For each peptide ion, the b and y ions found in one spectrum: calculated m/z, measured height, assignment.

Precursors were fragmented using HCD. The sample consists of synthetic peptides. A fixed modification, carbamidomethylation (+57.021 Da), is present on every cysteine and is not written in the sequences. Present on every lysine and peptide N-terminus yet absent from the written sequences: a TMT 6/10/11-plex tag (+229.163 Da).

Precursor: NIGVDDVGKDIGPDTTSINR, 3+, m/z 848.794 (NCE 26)
mz 691.37 intens 29 y6
mz 728.41 intens 14 b5
mz 736.41 intens 71 b10^2+
mz 792.95 intens 29 b11^2+
mz 821.46 intens 14 b12^2+
mz 843.44 intens 100 b6
mz 851.47 intens 71 y14^2+
mz 908.98 intens 29 y15^2+
mz 927.50 intens 43 b14^2+
mz 1073.56 intens 14 y10

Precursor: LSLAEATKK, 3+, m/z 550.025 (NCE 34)
mz 343.25 intens 45 b1
mz 367.27 intens 10 y2^2+
mz 376.28 intens 41 y1
mz 417.79 intens 11 y3^2+
mz 430.29 intens 20 b2
mz 453.31 intens 70 y4^2+
mz 517.83 intens 23 y5^2+
mz 543.37 intens 21 b3
mz 553.35 intens 36 y6^2+
mz 609.89 intens 29 y7^2+
mz 614.41 intens 18 b4
mz 636.90 intens 16 b8^2+
mz 653.41 intens 100 y8^2+
mz 743.45 intens 28 b5
mz 814.49 intens 8 b6
mz 905.62 intens 6 y4

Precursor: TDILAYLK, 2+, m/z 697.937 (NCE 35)
mz 331.22 intens 17 b1
mz 376.28 intens 49 y1
mz 446.24 intens 100 b2
mz 489.36 intens 30 y2
mz 559.33 intens 37 b3
mz 652.42 intens 31 y3
mz 672.41 intens 40 b4
mz 723.46 intens 37 y4
mz 743.45 intens 37 b5
mz 836.54 intens 22 y5
mz 906.51 intens 18 b6
mz 949.63 intens 18 y6
mz 1019.60 intens 9 b7
mz 1064.66 intens 8 y7

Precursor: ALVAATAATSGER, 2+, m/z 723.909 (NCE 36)
mz 175.12 intens 55 y1
mz 301.21 intens 98 b1
mz 304.16 intens 2 y2
mz 361.18 intens 6 y3
mz 414.29 intens 100 b2
mz 448.22 intens 8 y4
mz 513.36 intens 67 b3
mz 549.26 intens 6 y5
mz 584.40 intens 42 b4
mz 620.30 intens 7 y6
mz 655.43 intens 30 b5
mz 691.34 intens 11 y7
mz 756.48 intens 17 b6
mz 792.38 intens 15 y8
mz 827.52 intens 11 b7
mz 863.42 intens 22 y9
mz 898.56 intens 13 b8
mz 934.46 intens 44 y10
mz 999.60 intens 5 b9
mz 1033.53 intens 29 y11
mz 1146.61 intens 23 y12
mz 1272.70 intens 5 b12

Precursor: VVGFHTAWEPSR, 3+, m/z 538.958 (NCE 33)
mz 175.12 intens 26 y1
mz 329.24 intens 8 b1
mz 359.20 intens 54 y3
mz 385.23 intens 49 b5^2+
mz 428.31 intens 5 b2
mz 435.76 intens 50 b6^2+
mz 471.27 intens 16 b7^2+
mz 485.33 intens 29 b3
mz 488.25 intens 20 y4
mz 492.24 intens 11 y8^2+
mz 564.31 intens 5 b8^2+
mz 628.83 intens 12 b9^2+
mz 632.40 intens 100 b4
mz 674.33 intens 60 y5
mz 720.88 intens 3 b11^2+
mz 745.36 intens 59 y6
mz 769.46 intens 7 b5
mz 846.41 intens 49 y7

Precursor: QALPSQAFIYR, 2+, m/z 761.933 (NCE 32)
mz 175.12 intens 34 y1
mz 338.18 intens 6 y2
mz 358.23 intens 29 b1
mz 429.27 intens 43 b2
mz 542.35 intens 57 b3
mz 598.33 intens 5 y4
mz 669.37 intens 3 y5
mz 726.43 intens 6 b5
mz 854.49 intens 8 b6
mz 884.46 intens 4 y7
mz 925.53 intens 23 b7
mz 981.52 intens 100 y8
mz 1072.60 intens 18 b8
mz 1094.60 intens 24 y9
mz 1165.64 intens 51 y10
mz 1185.68 intens 11 b9

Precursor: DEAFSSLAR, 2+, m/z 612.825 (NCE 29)
mz 175.12 intens 100 y1
mz 246.16 intens 8 y2
mz 345.20 intens 45 b1
mz 359.24 intens 4 y3
mz 474.24 intens 31 b2
mz 533.30 intens 9 y5
mz 545.28 intens 31 b3
mz 680.37 intens 10 y6
mz 692.35 intens 20 b4
mz 751.41 intens 28 y7
mz 779.38 intens 15 b5
mz 866.41 intens 37 b6
mz 880.45 intens 31 y8
mz 979.49 intens 19 b7
mz 1050.53 intens 20 b8

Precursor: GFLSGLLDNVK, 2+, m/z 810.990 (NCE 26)
mz 287.19 intens 7 b1
mz 376.28 intens 44 y1
mz 434.26 intens 18 b2
mz 475.34 intens 9 y2
mz 547.34 intens 29 b3
mz 589.39 intens 100 y3
mz 634.38 intens 19 b4
mz 691.40 intens 7 b5
mz 704.41 intens 18 y4
mz 804.48 intens 12 b6
mz 817.50 intens 10 y5
mz 917.57 intens 8 b7
mz 930.58 intens 3 y6
mz 987.60 intens 9 y7
mz 1032.59 intens 40 b8
mz 1074.64 intens 12 y8
mz 1146.64 intens 4 b9
mz 1187.72 intens 7 y9
mz 1245.70 intens 10 b10

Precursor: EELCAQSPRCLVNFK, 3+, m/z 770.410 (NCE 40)
mz 359.21 intens 65 b1
mz 376.28 intens 100 y1
mz 488.26 intens 96 b2
mz 523.34 intens 45 y2
mz 601.34 intens 61 b3
mz 631.87 intens 18 y8^2+
mz 637.39 intens 79 y3
mz 650.83 intens 15 b9^2+
mz 675.38 intens 10 y9^2+
mz 736.46 intens 40 y4
mz 739.41 intens 6 y10^2+
mz 761.37 intens 73 b4
mz 774.93 intens 10 y11^2+
mz 787.39 intens 7 b11^2+
mz 832.41 intens 56 b5
mz 836.92 intens 8 b12^2+
mz 849.54 intens 11 y5
mz 854.94 intens 18 y12^2+
mz 893.94 intens 23 b13^2+
mz 911.49 intens 25 y13^2+
mz 960.47 intens 63 b6
mz 967.48 intens 10 b14^2+
mz 976.01 intens 16 y14^2+
mz 1009.57 intens 28 y6
mz 1047.50 intens 53 b7
mz 1262.72 intens 9 y8

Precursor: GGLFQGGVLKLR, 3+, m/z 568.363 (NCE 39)
mz 175.12 intens 89 y1
mz 287.19 intens 11 b1
mz 288.20 intens 13 y2
mz 323.23 intens 3 y3^2+
mz 344.21 intens 19 b2
mz 379.78 intens 12 y4^2+
mz 429.31 intens 31 y5^2+
mz 457.30 intens 100 b3
mz 457.82 intens 7 y6^2+
mz 486.33 intens 18 y7^2+
mz 550.36 intens 17 y8^2+
mz 604.37 intens 68 b4
mz 623.90 intens 27 y9^2+
mz 645.46 intens 9 y3
mz 680.44 intens 7 y10^2+
mz 708.44 intens 44 b10^2+
mz 708.95 intens 41 y11^2+
mz 732.42 intens 18 b5
mz 758.54 intens 15 y4
mz 764.98 intens 38 b11^2+
mz 846.47 intens 33 b7
mz 857.61 intens 3 y5
mz 914.63 intens 8 y6
mz 945.54 intens 12 b8
mz 971.66 intens 25 y7
mz 1058.62 intens 5 b9
mz 1099.71 intens 9 y8
mz 1246.78 intens 6 y9

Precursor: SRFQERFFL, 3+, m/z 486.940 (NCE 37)
mz 132.10 intens 100 y1
mz 237.16 intens 86 b2^2+
mz 279.17 intens 57 y2
mz 310.69 intens 14 b3^2+
mz 317.20 intens 21 b1
mz 374.72 intens 43 b4^2+
mz 439.24 intens 93 b5^2+
mz 517.29 intens 14 b6^2+
mz 571.81 intens 14 y8^2+
mz 620.37 intens 21 b3
mz 711.38 intens 36 y5
mz 839.44 intens 21 y6
mz 877.47 intens 7 b5
mz 986.51 intens 21 y7

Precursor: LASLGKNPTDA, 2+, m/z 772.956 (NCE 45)
mz 205.08 intens 3 y2
mz 306.13 intens 5 y3
mz 343.25 intens 100 b1
mz 403.18 intens 12 y4
mz 414.29 intens 65 b2
mz 501.32 intens 73 b3
mz 514.85 intens 12 b6^2+
mz 517.23 intens 2 y5
mz 571.87 intens 14 b7^2+
mz 614.41 intens 20 b4
mz 620.39 intens 2 b8^2+
mz 670.92 intens 1 b9^2+
mz 671.43 intens 20 b5
mz 728.43 intens 5 b10^2+
mz 931.50 intens 5 y7
mz 1044.59 intens 2 y8
mz 1131.62 intens 2 y9
mz 1202.66 intens 2 y10

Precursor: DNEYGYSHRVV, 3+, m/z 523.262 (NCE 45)
mz 217.15 intens 2 y2
mz 255.66 intens 12 y4^2+
mz 299.18 intens 7 y5^2+
mz 345.20 intens 41 b1
mz 373.26 intens 17 y3
mz 459.24 intens 81 b2
mz 510.31 intens 21 y4
mz 588.28 intens 100 b3
mz 597.35 intens 39 y5
mz 751.35 intens 11 b4
mz 760.41 intens 8 y6
mz 808.37 intens 16 b5
mz 817.43 intens 20 y7
mz 980.49 intens 2 y8